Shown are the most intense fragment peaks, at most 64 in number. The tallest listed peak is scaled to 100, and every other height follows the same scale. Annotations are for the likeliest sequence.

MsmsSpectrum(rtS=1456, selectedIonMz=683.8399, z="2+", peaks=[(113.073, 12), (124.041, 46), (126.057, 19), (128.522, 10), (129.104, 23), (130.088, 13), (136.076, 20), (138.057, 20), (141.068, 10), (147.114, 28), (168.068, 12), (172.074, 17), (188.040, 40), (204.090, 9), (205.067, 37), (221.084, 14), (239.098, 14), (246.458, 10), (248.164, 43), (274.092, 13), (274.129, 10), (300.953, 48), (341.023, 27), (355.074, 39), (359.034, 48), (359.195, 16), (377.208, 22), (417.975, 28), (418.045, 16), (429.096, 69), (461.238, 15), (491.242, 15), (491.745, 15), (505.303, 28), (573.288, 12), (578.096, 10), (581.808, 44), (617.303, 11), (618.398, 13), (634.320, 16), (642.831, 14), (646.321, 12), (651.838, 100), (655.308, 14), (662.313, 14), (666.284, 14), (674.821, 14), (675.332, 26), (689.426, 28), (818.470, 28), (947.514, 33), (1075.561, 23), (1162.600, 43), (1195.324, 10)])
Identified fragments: y1 +K 147.11; y2 +T 248.16; y3 +E 377.21; y4 +K 505.30; y6 +AL 689.43; y7 +E 818.47; y8 +E 947.51; y10 +SQ 1162.60; y10++ 581.81; b2 +GM[Oxidation] 205.07; y1-H2O 129.10; y1-NH3 130.09; y3-H2O 359.20; y10-NH3++ 573.29; y11-H2O++ 646.32; b2-CH4SO 141.07; b3-H2O 274.09; precursor-CH4SO++ 651.84
Best hit: GM[Oxidation]SQEEALKETK
ID confidence: 99%
Lower-ranked matches: none found
Mods: oxidation on M2
Formula: C55H95N15O23S
Theoretical neutral mass: 1365.6446 Da
Intensity explained: 41%
Cleavages seen: 8 of 11
Protein match: M15 family metallopeptidase (RAK27_00980, A0AAW9JXZ7)
Measured neutral mass: 1365.665 Da
Order taken from the database: G1-M2, S3-Q4, A7-L8

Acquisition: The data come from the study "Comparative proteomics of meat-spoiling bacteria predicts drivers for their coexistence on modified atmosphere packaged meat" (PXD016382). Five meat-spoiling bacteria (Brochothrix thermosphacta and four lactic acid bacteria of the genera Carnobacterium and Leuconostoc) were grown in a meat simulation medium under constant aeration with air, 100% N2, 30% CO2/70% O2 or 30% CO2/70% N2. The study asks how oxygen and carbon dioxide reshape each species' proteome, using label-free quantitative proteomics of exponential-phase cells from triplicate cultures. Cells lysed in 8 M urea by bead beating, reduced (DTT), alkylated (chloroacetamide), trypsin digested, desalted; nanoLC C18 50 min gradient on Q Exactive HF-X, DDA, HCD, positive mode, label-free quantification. The sample: material: bacterial cells; medium: meat simulation medium; time: exponential growth phase. The protease used was trypsin. Recorded with HCD fragmentation (instrument: Q Exactive HF-X).